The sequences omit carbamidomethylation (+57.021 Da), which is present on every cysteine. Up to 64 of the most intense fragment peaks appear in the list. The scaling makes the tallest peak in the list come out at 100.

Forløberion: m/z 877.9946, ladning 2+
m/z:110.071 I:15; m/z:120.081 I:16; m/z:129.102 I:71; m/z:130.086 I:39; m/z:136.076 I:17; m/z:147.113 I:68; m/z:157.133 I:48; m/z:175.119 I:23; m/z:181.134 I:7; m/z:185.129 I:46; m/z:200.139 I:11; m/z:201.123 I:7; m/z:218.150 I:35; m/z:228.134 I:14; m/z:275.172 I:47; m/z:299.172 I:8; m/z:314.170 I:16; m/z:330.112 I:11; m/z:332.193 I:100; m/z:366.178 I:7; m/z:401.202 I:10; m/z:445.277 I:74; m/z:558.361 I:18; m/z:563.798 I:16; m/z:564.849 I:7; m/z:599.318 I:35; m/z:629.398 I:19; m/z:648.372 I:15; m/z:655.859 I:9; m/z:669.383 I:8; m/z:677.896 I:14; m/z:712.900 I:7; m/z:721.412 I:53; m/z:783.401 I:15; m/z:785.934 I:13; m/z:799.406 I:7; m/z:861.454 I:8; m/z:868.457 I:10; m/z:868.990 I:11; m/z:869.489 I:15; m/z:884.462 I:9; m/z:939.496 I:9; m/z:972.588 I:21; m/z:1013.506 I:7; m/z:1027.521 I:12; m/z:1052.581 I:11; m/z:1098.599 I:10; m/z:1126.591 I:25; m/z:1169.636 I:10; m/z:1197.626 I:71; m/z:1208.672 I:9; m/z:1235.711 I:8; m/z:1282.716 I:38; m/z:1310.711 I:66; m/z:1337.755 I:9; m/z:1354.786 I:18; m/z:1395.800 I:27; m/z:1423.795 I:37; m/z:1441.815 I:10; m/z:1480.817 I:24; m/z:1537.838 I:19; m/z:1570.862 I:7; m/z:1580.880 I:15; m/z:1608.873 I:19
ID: ALESPERPFVAILGGAK (99%)
Theoretical neutral mass: 1753.9727 Da
Matched intensity: 88%
Cleavages seen: 13 of 16
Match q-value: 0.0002
Precursor neutral mass: 1753.975 Da
Matched peaks: [(120.081, "Imm-F"), (129.102, "y1-H2O"), (130.086, "y1-NH3"), (147.113, "y1"), (157.133, "a2"), (185.129, "b2"), (200.139, "y2-H2O"), (201.123, "y2-NH3"), (218.150, "y2"), (228.134, "int. LGG"), (275.172, "y3"), (299.172, "int. LGGA"), (314.170, "b3"), (332.193, "y4"), (401.202, "b4"), (445.277, "y5"), (558.361, "y6"), (563.798, "b10^2+"), (564.849, "y11^2+"), (599.318, "b11^2+"), (629.398, "y7"), (655.859, "b12^2+"), (669.383, "y13-NH3^2+"), (677.896, "y13^2+"), (712.900, "y14-NH3^2+"), (721.412, "y14^2+"), (783.401, "b7"), (785.934, "y15^2+"), (868.990, "precursor-H2O^2+"), (869.489, "precursor-NH3^2+"), (972.588, "y10"), (1027.521, "b9"), (1098.599, "a10"), (1126.591, "b10"), (1169.636, "a11"), (1197.626, "b11"), (1282.716, "a12"), (1310.711, "b12"), (1337.755, "y13-NH3"), (1354.786, "y13"), (1395.800, "a13"), (1423.795, "b13"), (1441.815, "y14"), (1480.817, "b14"), (1537.838, "b15"), (1570.862, "y15"), (1580.880, "a16"), (1608.873, "b16")]
Probably co-isolated: EAM[+15.9949]AEGVLAGYPVTGFK [z=2] - y6 648.372, y8 868.457, y9 939.496, y10 1052.581, y12 1208.672

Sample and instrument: Protease for the digest: trypsin. Data were collected with HCD fragmentation on Orbitrap Exploris 480.